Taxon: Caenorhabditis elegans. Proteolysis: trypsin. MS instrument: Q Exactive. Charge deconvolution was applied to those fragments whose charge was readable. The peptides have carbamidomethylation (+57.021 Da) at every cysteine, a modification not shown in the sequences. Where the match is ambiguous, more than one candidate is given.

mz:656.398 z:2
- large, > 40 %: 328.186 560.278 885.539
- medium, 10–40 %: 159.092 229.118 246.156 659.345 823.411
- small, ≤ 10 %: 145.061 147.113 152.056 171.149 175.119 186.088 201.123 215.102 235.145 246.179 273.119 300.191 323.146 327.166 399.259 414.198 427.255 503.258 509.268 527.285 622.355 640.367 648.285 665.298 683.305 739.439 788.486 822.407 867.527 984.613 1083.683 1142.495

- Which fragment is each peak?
  147.113: y(1)
246.179: y(2)
788.486: y(8)
885.539: y(9)
984.613: y(10)
1083.683: y(11)
229.118: b(2)
328.186: b(3)
427.255: b(4)
867.527: y(9)-H2O
201.123: a(2)
300.191: a(3)
399.259: a(4)
215.102: int. DV
327.166: int. PSAA
414.198: int. PSAAS
527.285: int. PSAASL

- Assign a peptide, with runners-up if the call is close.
  IDVVPSAASLIVK, almost certain, 99%

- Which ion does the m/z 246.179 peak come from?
  The peak at m/z 246.179 is assigned to y(2), which represents the last 2 residues (VK), charge 1+.

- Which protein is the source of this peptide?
  Large ribosomal subunit protein uL11 (rpl-12, P61866), residues 71 to 83.

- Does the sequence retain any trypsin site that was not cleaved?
  No site was missed.